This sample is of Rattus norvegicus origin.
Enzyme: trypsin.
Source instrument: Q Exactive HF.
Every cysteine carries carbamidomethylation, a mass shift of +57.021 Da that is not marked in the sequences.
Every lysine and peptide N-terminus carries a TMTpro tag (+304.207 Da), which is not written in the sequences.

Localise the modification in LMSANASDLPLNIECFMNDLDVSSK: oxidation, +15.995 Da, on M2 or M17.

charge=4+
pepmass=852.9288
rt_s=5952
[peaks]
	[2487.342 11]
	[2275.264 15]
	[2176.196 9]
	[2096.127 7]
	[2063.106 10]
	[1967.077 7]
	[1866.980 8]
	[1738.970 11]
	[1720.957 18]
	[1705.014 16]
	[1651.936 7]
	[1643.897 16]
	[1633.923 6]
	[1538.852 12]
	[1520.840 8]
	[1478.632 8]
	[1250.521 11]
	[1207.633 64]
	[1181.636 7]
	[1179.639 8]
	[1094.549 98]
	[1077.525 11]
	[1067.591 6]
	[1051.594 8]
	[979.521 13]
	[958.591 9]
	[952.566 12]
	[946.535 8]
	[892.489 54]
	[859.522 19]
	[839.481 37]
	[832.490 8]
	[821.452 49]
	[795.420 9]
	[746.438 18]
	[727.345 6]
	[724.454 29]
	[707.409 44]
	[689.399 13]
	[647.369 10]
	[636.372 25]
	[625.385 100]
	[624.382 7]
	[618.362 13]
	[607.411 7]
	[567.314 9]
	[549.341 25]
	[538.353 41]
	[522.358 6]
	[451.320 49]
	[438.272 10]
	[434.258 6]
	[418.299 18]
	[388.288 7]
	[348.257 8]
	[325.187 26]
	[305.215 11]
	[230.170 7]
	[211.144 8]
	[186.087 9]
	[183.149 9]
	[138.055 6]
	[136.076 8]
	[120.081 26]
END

The modification must be on M17, not on M2, to fit b6 at 892.489, b8 at 1094.549 and b9 at 1207.633. The modification is placed on M17, which gives LMSANASDLPLNIECFM[+15.9949]NDLDVSSK.

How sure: 0.99
Annotated peaks: [(451.320, "y1"), (538.353, "y2"), (625.385, "y3"), (724.454, "y4"), (839.481, "y5"), (952.566, "y6"), (1067.591, "y7"), (1181.636, "y8"), (418.299, "b1"), (549.341, "b2"), (636.372, "b3"), (707.409, "b4"), (821.452, "b5"), (892.489, "b6"), (979.521, "b7"), (1094.549, "b8"), (1207.633, "b9"), (618.362, "b3-H2O"), (689.399, "b4-H2O"), (1077.525, "b8-NH3"), (1179.639, "a9"), (183.149, "int. LP-CO"), (186.087, "int. AN"), (211.144, "int. LP"), (325.187, "int. PLN"), (438.272, "int. LPLN"), (567.314, "int. PLNIE"), (727.345, "int. PLNIEC"), (120.081, "imm. F"), (305.215, "intact tag")]